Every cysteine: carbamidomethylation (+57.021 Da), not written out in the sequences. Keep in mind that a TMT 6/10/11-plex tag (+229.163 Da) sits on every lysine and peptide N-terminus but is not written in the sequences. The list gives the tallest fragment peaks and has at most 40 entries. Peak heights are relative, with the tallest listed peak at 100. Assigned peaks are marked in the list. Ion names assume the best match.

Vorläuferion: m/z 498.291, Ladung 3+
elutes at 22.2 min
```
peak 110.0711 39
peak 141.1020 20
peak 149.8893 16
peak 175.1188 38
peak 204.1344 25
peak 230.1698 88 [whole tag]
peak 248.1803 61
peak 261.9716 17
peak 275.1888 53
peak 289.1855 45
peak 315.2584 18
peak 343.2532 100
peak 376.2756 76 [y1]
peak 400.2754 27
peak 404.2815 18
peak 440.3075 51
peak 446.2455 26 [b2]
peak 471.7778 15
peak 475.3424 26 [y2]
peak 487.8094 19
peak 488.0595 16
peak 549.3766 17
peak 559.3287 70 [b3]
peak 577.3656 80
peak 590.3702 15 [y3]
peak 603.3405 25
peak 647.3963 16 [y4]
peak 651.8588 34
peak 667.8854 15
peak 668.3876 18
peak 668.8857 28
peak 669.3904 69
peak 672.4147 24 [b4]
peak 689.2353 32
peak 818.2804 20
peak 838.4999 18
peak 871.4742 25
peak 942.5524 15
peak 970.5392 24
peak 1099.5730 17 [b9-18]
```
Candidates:
1. ESLISSGDVK (almost certain, 99%)
Molecular formula: C59[13C]8H115N13[15N]2O22
Calculated monoisotopic mass: 1491.8550 Da
Matched intensity: 26%
Bond coverage: 7 of 9
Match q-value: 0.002
Neutral mass: 1491.851 Da
Order taken from the database: E1-S2

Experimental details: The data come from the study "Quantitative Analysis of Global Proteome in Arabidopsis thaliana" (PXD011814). The sample is from Arabidopsis thaliana. Sample details: material: seedling. Cleavage enzyme: trypsin. Instrument: Q Exactive, HCD.